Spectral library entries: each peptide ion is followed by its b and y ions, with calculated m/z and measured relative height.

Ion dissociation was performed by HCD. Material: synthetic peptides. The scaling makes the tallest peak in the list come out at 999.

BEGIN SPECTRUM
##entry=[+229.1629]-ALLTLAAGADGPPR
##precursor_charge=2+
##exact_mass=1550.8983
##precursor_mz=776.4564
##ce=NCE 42
(175.119 90) (y1)
(272.172 40) (y2)
(301.207 490) (b1)
(369.224 70) (y3)
(414.291 320) (b2)
(426.246 999) (y4)
(527.375 130) (b3)
(628.423 110) (b4)
(669.331 10) (y7)
(740.369 10) (y8)
(741.507 50) (b5)
(811.406 20) (y9)
(812.544 50) (b6)
(883.581 20) (b7)
(924.490 20) (y10)
(940.603 10) (b8)
(1025.537 30) (y11)
(1126.667 10) (b10)
(1138.621 20) (y12)
(1251.706 10) (y13)
END SPECTRUM

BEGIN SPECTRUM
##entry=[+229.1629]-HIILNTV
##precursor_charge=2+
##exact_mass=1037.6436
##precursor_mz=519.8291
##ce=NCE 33
(110.071 20) (imm. H)
(118.086 50) (y1)
(219.134 320) (y2)
(333.177 40) (y3)
(353.744 250) (b4^2)
(367.229 310) (b1)
(410.766 330) (b5^2)
(461.290 140) (b6^2)
(480.313 699) (b2)
(593.397 999) (b3)
(706.481 579) (b4)
(820.524 300) (b5)
(921.572 10) (b6)
END SPECTRUM

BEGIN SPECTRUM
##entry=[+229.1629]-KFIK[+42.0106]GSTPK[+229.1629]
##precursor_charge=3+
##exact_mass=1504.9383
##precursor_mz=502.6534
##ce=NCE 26
(237.168 190) (y2^2)
(287.692 60) (y3^2)
(376.276 160) (y1)
(394.765 180) (b4^2)
(423.276 210) (b5^2)
(444.771 80) (y6^2)
(466.792 70) (b6^2)
(473.328 999) (y2)
(501.313 50) (y7^2)
(505.334 220) (b2)
(517.316 40) (b7^2)
(574.376 90) (y3)
(574.847 20) (y8^2)
(618.418 260) (b3)
(661.408 80) (y4)
(718.430 310) (y5)
(788.523 100) (b4)
(845.545 60) (b5)
(888.535 30) (y6)
(1033.624 20) (b7)
END SPECTRUM

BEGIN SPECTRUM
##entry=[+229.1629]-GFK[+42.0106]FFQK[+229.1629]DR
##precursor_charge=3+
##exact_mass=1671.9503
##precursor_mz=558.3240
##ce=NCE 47
(175.119 999) (y1)
(287.192 260) (b1)
(290.146 70) (y2)
(302.686 30) (b3^2)
(434.260 270) (b2)
(604.366 480) (b3)
(620.356 20) (y7^2)
(647.404 30) (y3)
(751.434 180) (b4)
(775.462 30) (y4)
(898.502 40) (b5)
(922.531 30) (y5)
(1026.561 30) (b6)
(1069.599 30) (y6)
END SPECTRUM

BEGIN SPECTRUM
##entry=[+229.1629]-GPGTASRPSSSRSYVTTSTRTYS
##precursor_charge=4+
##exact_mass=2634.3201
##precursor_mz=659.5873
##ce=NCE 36
(269.113 83) (y2)
(428.746 500) (b7^2)
(441.266 83) (b3)
(457.583 250) (b12^3)
(542.314 250) (b4)
(593.955 83) (y16^3)
(607.653 83) (b16^3)
(613.351 250) (b5)
(627.310 83) (y5)
(641.336 83) (b17^3)
(670.346 166) (b18^3)
(704.029 83) (b19^3)
(714.342 250) (y6)
(783.719 166) (y22^3)
(798.387 166) (y14^2)
(815.389 250) (y7)
(890.429 999) (y16^2)
(916.437 416) (y8)
(1015.505 83) (y9)
END SPECTRUM

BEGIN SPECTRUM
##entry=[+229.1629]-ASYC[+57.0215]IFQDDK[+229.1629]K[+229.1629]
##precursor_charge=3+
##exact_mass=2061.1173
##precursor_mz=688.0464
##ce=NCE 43
(301.207 939) (b1)
(367.270 689) (y2^2)
(376.276 699) (y1)
(388.239 969) (b2)
(424.784 350) (y3^2)
(482.297 80) (y4^2)
(546.327 60) (y5^2)
(551.303 679) (b3)
(619.861 90) (y6^2)
(676.403 50) (y7^2)
(711.333 999) (b4)
(733.534 240) (y2)
(756.418 40) (y8^2)
(824.417 340) (b5)
(848.561 130) (y3)
(881.466 40) (y10^2)
(963.588 90) (y4)
(971.486 130) (b6)
(1091.646 50) (y5)
(1099.544 60) (b7)
(1214.571 80) (b8)
(1238.714 100) (y6)
(1329.598 90) (b9)
(1351.799 30) (y7)
END SPECTRUM

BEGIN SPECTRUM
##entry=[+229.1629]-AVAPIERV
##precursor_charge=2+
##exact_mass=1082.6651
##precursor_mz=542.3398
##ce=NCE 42
(118.086 20) (y1)
(274.187 260) (y2)
(301.207 400) (b1)
(400.276 350) (b2)
(403.230 30) (y3)
(471.313 999) (b3)
(483.800 50) (b7^2)
(568.366 60) (b4)
(613.367 70) (y5)
(681.450 130) (b5)
(684.404 120) (y6)
(783.472 60) (y7)
(810.492 80) (b6)
END SPECTRUM